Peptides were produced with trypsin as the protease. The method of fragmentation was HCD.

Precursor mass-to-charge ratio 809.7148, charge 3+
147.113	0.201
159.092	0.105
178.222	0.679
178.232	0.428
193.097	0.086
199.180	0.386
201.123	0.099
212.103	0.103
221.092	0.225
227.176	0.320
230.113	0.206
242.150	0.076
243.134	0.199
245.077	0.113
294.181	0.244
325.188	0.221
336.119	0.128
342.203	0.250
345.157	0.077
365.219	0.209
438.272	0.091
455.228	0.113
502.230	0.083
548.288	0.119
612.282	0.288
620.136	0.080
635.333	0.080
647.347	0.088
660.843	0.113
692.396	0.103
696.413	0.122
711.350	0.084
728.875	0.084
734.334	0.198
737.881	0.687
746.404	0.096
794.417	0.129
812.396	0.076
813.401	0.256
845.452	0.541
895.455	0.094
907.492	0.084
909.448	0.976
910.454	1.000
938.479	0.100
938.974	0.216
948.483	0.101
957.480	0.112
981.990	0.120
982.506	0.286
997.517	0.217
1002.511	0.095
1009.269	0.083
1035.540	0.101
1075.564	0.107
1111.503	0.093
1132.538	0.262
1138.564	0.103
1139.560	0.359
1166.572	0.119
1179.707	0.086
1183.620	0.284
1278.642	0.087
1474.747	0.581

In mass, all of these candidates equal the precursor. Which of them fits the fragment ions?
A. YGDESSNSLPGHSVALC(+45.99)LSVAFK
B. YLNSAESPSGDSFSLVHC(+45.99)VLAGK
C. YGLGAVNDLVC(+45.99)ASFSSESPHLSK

A, i.e. YGDESSNSLPGHSVALC(+45.99)LSVAFK. Ion types: b and y; matched: 15 for A, 3 for B and 4 for C.

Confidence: 99%
Matched peaks:
147.11 y1
294.18 y2
365.22 y3
813.40 y7
997.52 y9
1183.62 y11
660.84 y12++
1474.75 y14
737.88 y14++
794.42 y15++
938.48 y18++
981.99 y19++
1132.54 y22++
221.09 b2
336.12 b3
909.45 y8-NH3
455.23 y8-NH3++
728.88 y14-H2O++
193.10 a2
910.45 y8-NH3 13C
938.97 y18++ 13C
Likely interfering peptide: LLDFGSLSNLQVTQPTVGM(+15.99)NFK/3 at m/z 809.08, with b2 227.18, b3 342.20, y5 612.28, y6 711.35, b7 746.40, y7 812.40, y10 1138.56